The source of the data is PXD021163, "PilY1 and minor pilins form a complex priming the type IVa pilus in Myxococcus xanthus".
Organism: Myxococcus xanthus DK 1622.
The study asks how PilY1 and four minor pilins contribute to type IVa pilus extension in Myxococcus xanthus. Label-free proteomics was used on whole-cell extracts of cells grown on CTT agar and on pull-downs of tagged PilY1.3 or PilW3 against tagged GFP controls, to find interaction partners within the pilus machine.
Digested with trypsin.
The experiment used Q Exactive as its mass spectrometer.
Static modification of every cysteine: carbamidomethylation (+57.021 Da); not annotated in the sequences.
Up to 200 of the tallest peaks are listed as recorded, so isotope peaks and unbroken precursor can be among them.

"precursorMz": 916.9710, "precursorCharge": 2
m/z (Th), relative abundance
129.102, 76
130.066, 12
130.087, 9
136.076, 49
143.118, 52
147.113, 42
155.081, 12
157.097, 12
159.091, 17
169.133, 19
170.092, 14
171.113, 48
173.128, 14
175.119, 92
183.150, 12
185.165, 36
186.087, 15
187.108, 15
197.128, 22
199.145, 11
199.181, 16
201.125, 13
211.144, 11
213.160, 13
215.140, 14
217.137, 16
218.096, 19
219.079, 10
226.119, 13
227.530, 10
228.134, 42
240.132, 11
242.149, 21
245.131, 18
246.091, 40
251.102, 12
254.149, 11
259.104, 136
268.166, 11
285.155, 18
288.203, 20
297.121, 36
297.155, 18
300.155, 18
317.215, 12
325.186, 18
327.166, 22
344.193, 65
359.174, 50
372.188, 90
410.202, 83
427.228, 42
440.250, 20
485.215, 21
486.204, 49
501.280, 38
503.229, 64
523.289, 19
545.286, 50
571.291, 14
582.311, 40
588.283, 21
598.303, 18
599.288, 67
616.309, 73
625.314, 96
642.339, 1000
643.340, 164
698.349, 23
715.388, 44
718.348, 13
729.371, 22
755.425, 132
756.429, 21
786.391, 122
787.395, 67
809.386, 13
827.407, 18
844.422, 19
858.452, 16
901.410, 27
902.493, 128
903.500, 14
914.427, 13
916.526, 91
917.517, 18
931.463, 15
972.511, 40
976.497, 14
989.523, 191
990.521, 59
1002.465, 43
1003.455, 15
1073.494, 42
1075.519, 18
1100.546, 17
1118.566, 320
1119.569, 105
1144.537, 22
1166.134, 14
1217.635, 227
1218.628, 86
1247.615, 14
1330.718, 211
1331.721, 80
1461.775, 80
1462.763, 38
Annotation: 175.119 is y_1+, 183.150 is int IP-CO, 185.165 is int LV-CO, 211.144 is int IP, 213.160 is int LV, 217.137 is int LM-CO, 228.134 is int NL, 245.131 is int LM, 259.104 is b_3+, 285.155 is int GNL, 288.203 is y_2+, 344.193 is a_4+, 359.174 is int NLM, 372.188 is b_4+, 485.215 is b_5-H2O+, 486.204 is b_5-NH3+, 503.229 is b_5+, 545.286 is y_4+, 598.303 is b_6-H2O+, 599.288 is b_6-NH3+, 616.309 is b_6+, 625.314 is y_5-NH3+, 642.339 is y_5+, 643.340 is y_5+ isotope, 698.349 is b_7-NH3+, 715.388 is b_7+, 755.425 is y_6+, 756.429 is y_6+ isotope, 844.422 is b_8+, 902.493 is y_7+, 903.500 is y_7+ isotope, 914.427 is b_9-NH3+, 931.463 is b_9+, 989.523 is y_8+, 990.521 is y_8+ isotope, 1100.546 is y_9-H2O+, 1118.566 is y_9+, 1119.569 is y_9+ isotope, 1217.635 is y_10+, 1218.628 is y_10+ isotope, 1330.718 is y_11+, 1331.721 is y_11+ isotope
Call: SGNLMLVESFIPPCLR
Estimated probability: 0.99
Modifications: only the fixed ones; Molecular formula: C81H133N21O23S2; Mass error: -2.7 ppm; Intensity explained: 69%; Cleavages seen: 12 of 15; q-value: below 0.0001; Organism: Myxococcus xanthus; Precursor neutral mass: 1831.927 Da